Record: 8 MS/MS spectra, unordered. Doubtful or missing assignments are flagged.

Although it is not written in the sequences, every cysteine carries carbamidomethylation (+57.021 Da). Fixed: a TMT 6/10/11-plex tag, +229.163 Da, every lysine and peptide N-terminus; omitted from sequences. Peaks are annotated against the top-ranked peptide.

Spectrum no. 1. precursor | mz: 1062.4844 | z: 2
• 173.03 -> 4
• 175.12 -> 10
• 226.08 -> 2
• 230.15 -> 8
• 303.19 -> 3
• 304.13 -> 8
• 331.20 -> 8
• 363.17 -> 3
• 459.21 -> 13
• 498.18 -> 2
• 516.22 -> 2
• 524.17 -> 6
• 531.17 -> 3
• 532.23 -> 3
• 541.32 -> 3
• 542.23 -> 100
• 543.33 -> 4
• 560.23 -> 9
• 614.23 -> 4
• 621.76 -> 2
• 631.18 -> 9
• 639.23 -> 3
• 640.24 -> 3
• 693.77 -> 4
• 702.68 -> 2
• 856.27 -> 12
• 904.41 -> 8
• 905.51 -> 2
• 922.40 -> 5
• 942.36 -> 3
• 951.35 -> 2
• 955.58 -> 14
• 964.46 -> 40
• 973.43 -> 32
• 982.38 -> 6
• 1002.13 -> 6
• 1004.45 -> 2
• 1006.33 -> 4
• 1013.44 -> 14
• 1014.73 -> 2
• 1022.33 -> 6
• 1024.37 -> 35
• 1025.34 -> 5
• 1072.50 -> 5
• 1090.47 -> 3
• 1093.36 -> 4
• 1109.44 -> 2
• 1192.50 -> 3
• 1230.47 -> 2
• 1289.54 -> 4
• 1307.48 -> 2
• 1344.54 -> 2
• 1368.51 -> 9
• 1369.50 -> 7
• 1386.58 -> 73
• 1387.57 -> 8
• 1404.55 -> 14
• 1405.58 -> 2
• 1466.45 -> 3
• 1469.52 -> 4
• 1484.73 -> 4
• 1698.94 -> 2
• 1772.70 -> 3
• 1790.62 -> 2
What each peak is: [(175.12, "y1 +R"), (304.13, "y2 +E"), (631.18, "y5 +PTE"), (856.27, "y7 +PQ"), (1024.37, "y9 +PA"), (1387.57, "y12 +PVS[+79.9663]"), (1484.73, "y13 +P"), (331.20, "b1 +T"), (459.21, "b2 +Q"), (640.24, "b3 +T[+79.9663]"), (516.22, "y4-18"), (614.23, "y5-17"), (1093.36, "y10-98"), (1192.50, "y11-98"), (1289.54, "y12-98"), (1386.58, "y13-98"), (693.77, "y13-98(2+)"), (542.23, "b3-98"), (639.23, "b4-98"), (303.19, "a1"), (1072.50, "a7"), (1013.44, "p-98(2+)"), (543.33, "b3-98 isotope"), (1025.34, "y9 isotope")]
Peptide matches: {"TQT[+79.9663]PPVS[+79.9663]PAPQPTEER": 0.99}
PTMs: phosphorylation on T3 and phosphorylation on S7 | Molecular formula: C82[13C]4H141N22[15N]O35P2 | Protein: Src substrate cortactin (CTTN, Q14247)

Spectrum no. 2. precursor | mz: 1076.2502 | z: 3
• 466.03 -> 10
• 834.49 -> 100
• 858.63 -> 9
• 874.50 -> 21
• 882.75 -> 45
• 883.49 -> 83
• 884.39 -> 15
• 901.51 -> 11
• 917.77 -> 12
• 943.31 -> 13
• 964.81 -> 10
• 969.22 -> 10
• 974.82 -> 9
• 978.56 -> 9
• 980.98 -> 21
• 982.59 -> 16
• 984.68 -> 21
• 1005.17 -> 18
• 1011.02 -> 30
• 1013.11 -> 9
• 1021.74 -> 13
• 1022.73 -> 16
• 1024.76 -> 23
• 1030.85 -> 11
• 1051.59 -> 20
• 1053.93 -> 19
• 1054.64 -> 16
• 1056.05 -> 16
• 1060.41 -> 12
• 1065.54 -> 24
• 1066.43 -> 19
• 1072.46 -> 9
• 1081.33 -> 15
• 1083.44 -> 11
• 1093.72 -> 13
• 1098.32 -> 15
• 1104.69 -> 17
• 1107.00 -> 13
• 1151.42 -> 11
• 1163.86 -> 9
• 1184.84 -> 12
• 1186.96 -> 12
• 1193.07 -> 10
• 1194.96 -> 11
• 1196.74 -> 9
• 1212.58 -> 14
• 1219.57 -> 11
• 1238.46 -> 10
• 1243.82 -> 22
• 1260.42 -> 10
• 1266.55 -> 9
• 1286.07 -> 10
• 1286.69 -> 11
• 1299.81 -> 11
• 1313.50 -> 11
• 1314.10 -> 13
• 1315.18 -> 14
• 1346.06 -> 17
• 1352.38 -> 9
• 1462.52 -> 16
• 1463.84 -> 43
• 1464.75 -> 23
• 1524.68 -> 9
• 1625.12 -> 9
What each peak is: no ion series assigned
Peptide matches: none found

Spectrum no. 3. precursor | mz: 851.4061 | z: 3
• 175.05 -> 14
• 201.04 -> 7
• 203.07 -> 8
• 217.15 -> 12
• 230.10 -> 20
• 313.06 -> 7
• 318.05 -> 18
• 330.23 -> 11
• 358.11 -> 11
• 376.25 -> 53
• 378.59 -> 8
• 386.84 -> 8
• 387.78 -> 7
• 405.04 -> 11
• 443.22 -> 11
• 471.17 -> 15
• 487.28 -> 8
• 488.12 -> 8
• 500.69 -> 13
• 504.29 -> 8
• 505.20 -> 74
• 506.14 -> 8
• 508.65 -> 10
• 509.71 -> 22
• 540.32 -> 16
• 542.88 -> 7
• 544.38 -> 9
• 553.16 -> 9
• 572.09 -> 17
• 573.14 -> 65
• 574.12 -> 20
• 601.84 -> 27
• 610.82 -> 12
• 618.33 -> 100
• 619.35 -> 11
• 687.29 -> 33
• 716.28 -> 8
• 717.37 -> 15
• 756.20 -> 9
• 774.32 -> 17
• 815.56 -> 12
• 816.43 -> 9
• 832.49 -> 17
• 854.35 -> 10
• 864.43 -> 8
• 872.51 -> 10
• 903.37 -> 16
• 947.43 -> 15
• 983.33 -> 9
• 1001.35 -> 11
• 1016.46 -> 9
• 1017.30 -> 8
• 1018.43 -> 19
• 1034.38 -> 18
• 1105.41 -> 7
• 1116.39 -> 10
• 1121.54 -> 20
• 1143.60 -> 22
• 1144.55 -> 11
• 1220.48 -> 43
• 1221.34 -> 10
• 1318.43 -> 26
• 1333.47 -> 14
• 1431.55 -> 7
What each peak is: [(376.25, "y1 +K"), (505.20, "y2 +E"), (618.33, "y3 +L"), (717.37, "y4 +V"), (832.49, "y5 +D"), (947.43, "y6 +D"), (1034.38, "y7 +S"), (1121.54, "y8 +S"), (358.11, "b1 +Q"), (471.17, "b2 +L"), (1001.35, "b6"), (1116.39, "b7 +D"), (1318.43, "b9 +SD"), (1431.55, "b10 +L"), (716.28, "b10(2+)"), (487.28, "y2-18"), (488.12, "y2-17"), (1016.46, "y7-18"), (540.32, "b3-98"), (687.29, "b4-98"), (774.32, "b5-98"), (854.35, "b5-18"), (903.37, "b6-98"), (983.33, "b6-18"), (1018.43, "b7-98"), (1105.41, "b8-98"), (1220.48, "b9-98"), (610.82, "b9-98(2+)"), (1333.47, "b10-98"), (330.23, "a1"), (443.22, "a2"), (506.14, "y2 isotope"), (619.35, "y3 isotope"), (1221.34, "b9-98 isotope")]
Peptide matches: {"QLS[+79.9663]FSEDSDLSSDDVLEK": 0.98}
PTMs: phosphorylation on S3 | Molecular formula: C100[13C]8H173N22[15N]2O44P | Protein: [F-actin]-monooxygenase MICAL3 (MICAL3, Q7RTP6)

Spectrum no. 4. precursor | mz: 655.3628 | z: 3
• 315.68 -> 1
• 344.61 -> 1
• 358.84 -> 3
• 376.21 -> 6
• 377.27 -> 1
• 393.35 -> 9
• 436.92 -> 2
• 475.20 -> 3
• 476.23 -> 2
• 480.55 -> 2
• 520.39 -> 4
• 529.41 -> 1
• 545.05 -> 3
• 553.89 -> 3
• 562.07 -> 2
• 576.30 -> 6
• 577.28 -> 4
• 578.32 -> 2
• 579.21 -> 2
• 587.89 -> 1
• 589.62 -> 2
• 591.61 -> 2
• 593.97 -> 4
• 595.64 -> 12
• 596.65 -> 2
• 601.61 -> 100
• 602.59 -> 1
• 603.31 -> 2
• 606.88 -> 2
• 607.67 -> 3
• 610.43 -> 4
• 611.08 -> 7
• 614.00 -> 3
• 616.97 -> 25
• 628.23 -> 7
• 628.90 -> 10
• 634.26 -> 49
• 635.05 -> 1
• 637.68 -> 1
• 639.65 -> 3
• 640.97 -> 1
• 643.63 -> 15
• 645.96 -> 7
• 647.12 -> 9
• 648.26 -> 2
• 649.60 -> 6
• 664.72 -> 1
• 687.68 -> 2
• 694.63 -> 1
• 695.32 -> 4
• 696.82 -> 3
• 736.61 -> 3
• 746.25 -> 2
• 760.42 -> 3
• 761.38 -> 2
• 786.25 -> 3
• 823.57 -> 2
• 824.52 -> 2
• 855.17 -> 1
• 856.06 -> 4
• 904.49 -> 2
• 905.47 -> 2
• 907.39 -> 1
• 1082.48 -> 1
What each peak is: [(376.21, "y1 +K"), (475.20, "y2 +V"), (576.30, "y3 +T"), (760.42, "y5 +LA"), (358.84, "b2(2+) +KE"), (393.35, "b3-98(2+)"), (436.92, "b4-98(2+)"), (553.89, "b6-98(2+)"), (610.43, "b7-98(2+)"), (645.96, "b8-98(2+)"), (696.82, "b9-98(2+)"), (377.27, "y1 isotope")]
Peptide matches: {"KES[+79.9663]SSM[+15.9949]LATVK": 0.80, "KESS[+79.9663]SM[+15.9949]LATVK": 0.15}
The peaks do not settle the modification site.
Protein: Protein ITPRID2 (ITPRID2, P28290)

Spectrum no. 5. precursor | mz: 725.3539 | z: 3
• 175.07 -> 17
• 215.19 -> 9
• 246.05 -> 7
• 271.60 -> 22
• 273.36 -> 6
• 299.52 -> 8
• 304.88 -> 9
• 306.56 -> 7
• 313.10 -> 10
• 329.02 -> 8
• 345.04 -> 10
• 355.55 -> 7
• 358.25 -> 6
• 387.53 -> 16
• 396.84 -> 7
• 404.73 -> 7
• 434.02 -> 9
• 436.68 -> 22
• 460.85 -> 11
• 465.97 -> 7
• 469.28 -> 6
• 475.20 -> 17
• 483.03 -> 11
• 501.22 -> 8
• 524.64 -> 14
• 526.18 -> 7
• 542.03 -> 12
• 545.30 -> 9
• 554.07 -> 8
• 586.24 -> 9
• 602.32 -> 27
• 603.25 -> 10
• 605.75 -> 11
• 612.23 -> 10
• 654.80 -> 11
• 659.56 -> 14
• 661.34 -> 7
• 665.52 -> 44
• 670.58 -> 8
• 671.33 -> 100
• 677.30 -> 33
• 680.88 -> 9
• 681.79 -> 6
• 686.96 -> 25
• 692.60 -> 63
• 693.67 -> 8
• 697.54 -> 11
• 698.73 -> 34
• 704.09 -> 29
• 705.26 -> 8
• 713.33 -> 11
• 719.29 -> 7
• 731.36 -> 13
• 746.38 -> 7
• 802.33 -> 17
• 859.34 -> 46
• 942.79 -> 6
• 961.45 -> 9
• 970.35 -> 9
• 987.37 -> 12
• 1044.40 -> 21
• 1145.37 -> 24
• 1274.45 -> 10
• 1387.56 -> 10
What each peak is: [(175.07, "y1 +R"), (273.36, "y5(2+)"), (602.32, "y6 +G"), (731.36, "y7 +E"), (859.34, "y9 +GA"), (987.37, "y10 +Q"), (1044.40, "y11 +G"), (1145.37, "y12 +T"), (1274.45, "y13 +E"), (1387.56, "y14 +I"), (686.96, "b10(2+)"), (970.35, "y10-17"), (271.60, "b3-98(2+)"), (345.04, "b4-98(2+)"), (465.97, "b6-98(2+)"), (612.23, "a3"), (545.30, "y5 or b8-98(2+)"), (713.33, "y7-18 or b11-18(2+)"), (802.33, "y8 or b5-98"), (692.60, "p-98(3+)"), (719.29, "p-18(3+)"), (603.25, "y6 isotope")]
Peptide matches: {"RSS[+79.9663]M[+15.9949]IETGQGAEGGLSLR": 0.65, "RS[+79.9663]SM[+15.9949]IETGQGAEGGLSLR": 0.35}
The peaks do not settle the modification site.
Protein: Regulator of G-protein signaling 3 (RGS3, P49796)

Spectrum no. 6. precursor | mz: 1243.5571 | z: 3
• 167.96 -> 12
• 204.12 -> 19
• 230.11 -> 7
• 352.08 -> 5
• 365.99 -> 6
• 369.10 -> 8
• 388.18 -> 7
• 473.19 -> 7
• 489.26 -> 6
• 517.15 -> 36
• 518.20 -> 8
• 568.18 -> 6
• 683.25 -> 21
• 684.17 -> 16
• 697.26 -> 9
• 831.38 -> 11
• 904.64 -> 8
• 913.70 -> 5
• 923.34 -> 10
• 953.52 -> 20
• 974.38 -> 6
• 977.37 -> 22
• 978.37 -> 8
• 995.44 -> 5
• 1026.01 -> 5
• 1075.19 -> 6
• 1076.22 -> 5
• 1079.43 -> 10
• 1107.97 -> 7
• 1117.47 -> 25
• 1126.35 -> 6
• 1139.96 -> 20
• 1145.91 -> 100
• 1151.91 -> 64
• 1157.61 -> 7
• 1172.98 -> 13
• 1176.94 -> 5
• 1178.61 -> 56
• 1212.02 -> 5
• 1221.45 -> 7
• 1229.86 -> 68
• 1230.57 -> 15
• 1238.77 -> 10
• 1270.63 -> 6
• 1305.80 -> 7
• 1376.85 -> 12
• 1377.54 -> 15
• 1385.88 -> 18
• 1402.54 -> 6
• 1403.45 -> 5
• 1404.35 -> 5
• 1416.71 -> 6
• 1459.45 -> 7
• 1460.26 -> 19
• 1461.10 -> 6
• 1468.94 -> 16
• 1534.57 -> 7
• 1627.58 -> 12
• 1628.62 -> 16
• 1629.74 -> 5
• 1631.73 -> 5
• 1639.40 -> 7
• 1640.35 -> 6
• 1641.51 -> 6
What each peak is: [(369.10, "y3 +PPR"), (568.18, "y5 +AQ"), (697.26, "y6 +E"), (923.34, "y8 +PE"), (1079.43, "y10 +GV"), (1402.54, "y13 +PPE"), (1459.45, "y14 +G"), (1627.58, "y16 +PA"), (1117.47, "y21(2+)"), (1229.86, "y23(2+) +QP"), (388.18, "b2 +GT"), (517.15, "b3 +E"), (352.08, "y3-17"), (1377.54, "y27-98(2+)"), (683.25, "b5-98"), (974.38, "b8-18"), (1075.19, "b9-98"), (1126.35, "b19-18(2+)"), (1212.02, "b22-98(2+)"), (1631.73, "b30-98(2+)"), (489.26, "a3"), (518.20, "b3 isotope"), (1076.22, "b9-98 isotope")]
Peptide matches: {"GTEPS[+79.9663]PGGT[+79.9663]PQPSRPVS[+79.9663]PAGPPEGVPEEAQPPR": 0.55, "GTEPS[+79.9663]PGGTPQPS[+79.9663]RPVS[+79.9663]PAGPPEGVPEEAQPPR": 0.25, "GTEPS[+79.9663]PGGT[+79.9663]PQPS[+79.9663]RPVSPAGPPEGVPEEAQPPR": 0.10, "GTEPSPGGT[+79.9663]PQPS[+79.9663]RPVS[+79.9663]PAGPPEGVPEEAQPPR": 0.05}
The peaks do not settle the modification site.
Protein: B-cell CLL/lymphoma 7 protein family member C (BCL7C, Q8WUZ0)

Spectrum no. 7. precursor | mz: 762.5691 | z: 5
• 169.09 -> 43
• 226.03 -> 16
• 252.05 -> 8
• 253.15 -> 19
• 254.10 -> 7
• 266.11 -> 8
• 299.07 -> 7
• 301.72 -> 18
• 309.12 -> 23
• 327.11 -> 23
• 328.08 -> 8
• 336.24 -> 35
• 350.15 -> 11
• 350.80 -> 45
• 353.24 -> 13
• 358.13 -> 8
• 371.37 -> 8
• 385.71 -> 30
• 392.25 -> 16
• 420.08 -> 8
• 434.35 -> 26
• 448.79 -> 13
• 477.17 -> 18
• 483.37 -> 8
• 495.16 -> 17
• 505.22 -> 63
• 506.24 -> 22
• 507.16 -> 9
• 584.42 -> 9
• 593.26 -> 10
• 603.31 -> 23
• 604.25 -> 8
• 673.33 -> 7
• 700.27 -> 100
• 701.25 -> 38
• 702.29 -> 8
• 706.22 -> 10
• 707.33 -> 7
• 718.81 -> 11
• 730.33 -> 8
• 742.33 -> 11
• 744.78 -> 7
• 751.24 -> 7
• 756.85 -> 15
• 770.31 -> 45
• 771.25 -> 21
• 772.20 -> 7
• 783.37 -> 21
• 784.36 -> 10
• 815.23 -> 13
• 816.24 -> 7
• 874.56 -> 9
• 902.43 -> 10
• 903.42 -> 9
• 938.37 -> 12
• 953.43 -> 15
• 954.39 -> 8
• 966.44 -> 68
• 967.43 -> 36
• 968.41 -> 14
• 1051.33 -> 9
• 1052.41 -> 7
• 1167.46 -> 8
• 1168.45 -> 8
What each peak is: no ion series assigned
Peptide matches: unassigned

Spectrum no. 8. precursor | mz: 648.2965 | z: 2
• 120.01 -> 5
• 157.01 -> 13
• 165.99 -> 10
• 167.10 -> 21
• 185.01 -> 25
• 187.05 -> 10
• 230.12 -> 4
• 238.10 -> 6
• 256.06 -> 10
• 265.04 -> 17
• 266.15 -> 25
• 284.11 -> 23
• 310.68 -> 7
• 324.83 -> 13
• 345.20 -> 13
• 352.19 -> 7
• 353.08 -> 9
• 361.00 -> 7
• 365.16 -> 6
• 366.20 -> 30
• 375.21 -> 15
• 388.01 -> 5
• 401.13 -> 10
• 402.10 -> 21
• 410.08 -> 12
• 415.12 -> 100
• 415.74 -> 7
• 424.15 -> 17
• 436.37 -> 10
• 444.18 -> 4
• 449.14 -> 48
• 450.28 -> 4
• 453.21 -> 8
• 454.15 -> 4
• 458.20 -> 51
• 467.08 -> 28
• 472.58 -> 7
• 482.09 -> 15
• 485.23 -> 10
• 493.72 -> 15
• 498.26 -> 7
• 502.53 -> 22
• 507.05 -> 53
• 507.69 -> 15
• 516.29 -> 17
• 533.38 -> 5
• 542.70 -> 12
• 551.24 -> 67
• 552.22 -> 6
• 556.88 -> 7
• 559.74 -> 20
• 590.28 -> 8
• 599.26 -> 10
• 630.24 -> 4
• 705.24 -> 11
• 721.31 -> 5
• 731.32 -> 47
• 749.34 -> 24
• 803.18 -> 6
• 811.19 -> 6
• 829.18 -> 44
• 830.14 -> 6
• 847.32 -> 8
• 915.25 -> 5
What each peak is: [(165.99, "y1 +M[+15.9949]"), (265.04, "y2 +V"), (749.34, "b4"), (449.14, "y4-98"), (731.32, "b4-18"), (599.26, "p-98(2+)"), (450.28, "y4-98 isotope")]
Peptide matches: {"TRYVS[+79.9663]DVM[+15.9949]": 0.60, "T[+79.9663]RYVSDVM[+15.9949]": 0.15, "none of these": 0.25}
The peaks do not settle the modification site.

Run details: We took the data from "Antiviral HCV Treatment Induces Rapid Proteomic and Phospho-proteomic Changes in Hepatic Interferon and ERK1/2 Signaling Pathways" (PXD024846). Taxonomy: Homo sapiens. Note that the instrument was Orbitrap Fusion. Expect fragment mass errors of up to 0.5 m/z.